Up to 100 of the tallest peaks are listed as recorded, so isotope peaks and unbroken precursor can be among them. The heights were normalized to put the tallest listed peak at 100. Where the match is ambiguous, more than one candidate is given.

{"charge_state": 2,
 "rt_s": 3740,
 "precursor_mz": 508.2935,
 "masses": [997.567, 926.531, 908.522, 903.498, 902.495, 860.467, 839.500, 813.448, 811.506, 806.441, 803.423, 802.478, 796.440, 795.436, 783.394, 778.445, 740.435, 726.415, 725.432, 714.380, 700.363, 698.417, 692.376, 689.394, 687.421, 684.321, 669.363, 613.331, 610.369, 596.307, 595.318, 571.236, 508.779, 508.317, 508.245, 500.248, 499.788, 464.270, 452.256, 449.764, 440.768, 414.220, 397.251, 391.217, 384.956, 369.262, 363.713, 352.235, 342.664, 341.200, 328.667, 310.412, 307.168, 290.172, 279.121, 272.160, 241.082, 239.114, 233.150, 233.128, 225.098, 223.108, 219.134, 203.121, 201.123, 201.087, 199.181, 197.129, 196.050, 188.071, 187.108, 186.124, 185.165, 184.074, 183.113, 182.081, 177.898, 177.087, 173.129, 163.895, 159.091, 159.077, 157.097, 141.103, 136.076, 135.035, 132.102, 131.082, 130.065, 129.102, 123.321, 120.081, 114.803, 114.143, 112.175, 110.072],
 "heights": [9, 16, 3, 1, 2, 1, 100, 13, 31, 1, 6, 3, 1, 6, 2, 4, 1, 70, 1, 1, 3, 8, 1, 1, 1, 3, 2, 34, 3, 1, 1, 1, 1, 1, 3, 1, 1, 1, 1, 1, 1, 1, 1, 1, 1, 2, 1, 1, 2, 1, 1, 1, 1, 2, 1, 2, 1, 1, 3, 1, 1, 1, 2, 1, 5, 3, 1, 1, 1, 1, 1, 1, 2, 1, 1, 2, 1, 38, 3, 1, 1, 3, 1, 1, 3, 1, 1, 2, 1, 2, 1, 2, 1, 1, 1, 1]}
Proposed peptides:
#1 IVREDLLSA, secure, 99%
Molecular formula: C44H78N12O15 | Precursor mass error: +1.5 ppm | Share of listed intensity explained: 74% | Bonds covered: 7 of 8 | From protein: Protein SCAF11 (SCAF11, Q99590) | Organism: Homo sapiens | Observed mass: 1014.572 Da | Order not fixed by the main ion series: E4-D5
Marked peaks: y2-H2O+ at 159.077 | int LS-CO at 173.129 | y2+ at 177.087 | int LS-H2O at 183.113 | a2+ at 185.165 | int LS at 201.123 | y3-H2O+ at 272.160 | y3+ at 290.172 | b5++ at 307.168 | b3-NH3+ at 352.235 | b6++ at 363.713 | b3+ at 369.262 | int VRED at 500.248 | b5-H2O+ at 595.318 | b5-NH3+ at 596.307 | b5+ at 613.331 | a6+ at 698.417 | b6+ at 726.415 | y7+ at 803.423 | a7+ at 811.506 | b7+ at 839.500 | y8+ at 902.495 | y8+ M+1 at 903.498 | b8-H2O+ at 908.522 | b8+ at 926.531

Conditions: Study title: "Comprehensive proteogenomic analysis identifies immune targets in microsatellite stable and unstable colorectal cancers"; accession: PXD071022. Organism of origin: Homo sapiens. Sample conditions: material: primary tumor tissue (colon); clinical group: colorectal adenocarcinoma; extract: HLA class I peptides (W6/32 immunoprecipitation). Data were acquired on peptides that had not been treated with a protease. The spectra were recorded on Orbitrap Ascend.